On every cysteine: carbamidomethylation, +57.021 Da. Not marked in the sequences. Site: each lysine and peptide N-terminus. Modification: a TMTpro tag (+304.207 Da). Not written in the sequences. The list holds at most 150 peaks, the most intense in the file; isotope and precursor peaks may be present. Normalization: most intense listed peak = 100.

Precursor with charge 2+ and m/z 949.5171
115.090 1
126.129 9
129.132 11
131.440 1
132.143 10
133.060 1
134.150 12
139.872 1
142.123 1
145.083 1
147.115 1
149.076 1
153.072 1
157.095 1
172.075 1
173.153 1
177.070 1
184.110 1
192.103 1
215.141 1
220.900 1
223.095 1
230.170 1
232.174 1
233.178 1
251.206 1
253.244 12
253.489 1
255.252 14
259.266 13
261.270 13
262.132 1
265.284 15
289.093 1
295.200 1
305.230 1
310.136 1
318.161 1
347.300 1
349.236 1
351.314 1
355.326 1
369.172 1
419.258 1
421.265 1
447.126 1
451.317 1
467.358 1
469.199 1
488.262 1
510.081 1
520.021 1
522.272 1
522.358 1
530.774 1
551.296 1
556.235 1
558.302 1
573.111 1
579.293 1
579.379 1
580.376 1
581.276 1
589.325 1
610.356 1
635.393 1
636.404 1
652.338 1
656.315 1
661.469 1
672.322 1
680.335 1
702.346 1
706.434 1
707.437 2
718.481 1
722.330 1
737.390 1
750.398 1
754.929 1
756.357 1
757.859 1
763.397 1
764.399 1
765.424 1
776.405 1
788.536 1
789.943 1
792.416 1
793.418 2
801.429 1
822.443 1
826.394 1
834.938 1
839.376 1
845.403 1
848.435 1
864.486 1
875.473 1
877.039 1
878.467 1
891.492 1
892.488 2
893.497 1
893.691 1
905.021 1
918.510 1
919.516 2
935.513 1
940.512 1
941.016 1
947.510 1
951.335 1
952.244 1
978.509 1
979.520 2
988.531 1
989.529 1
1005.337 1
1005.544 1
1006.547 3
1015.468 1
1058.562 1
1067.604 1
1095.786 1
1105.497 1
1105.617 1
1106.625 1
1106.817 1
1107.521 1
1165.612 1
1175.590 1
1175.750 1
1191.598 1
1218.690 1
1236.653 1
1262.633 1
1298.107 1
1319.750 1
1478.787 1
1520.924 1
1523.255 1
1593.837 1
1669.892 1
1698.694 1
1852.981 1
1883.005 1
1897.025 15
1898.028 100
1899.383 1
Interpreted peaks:
ion	m/z
y1	451.317
y2	522.358
y3	579.379
y4	636.404
y5	707.437
y7	919.516
y8	1006.547
y9	1105.617
y10	1218.690
y11	1319.750
b1	419.258
b2	579.293
b3	680.335
b4	793.418
b5	892.488
b6	979.520
b8	1191.598
b9	1262.633
y8-H2O	988.531
y8-NH3	989.529
b7-H2O	1058.562
a2	551.296
a3	652.338
a4	765.424
precursor-H2O^2	940.512
precursor	1898.028
reporter ion	126.129
reporter ion	129.132
reporter ion	132.143
reporter ion	134.150
b5 M+1	893.497
Interpretation: NCTIVSPDAGGAK
Estimated probability: 90%
Modified residues: only the fixed ones | Formula: C68[13C]14H138N18[15N]4O26S | Monoisotopic mass: 1897.0224 Da | Explained intensity: 63% | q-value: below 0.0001 | Precursor neutral mass: 1897.020 Da | Order taken from the database: P7-D8

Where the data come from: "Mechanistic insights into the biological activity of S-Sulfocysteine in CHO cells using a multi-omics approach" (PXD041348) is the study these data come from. The sample analysed here came from Cricetulus griseus. The sample: run type: fraction series; strain: CHO-K1 GS; material: cells; extract: tryptic peptides, high pH reversed-phase fraction; fraction: fraction 3. The enzyme used for digestion was trypsin. Data acquired on timsTOF Pro.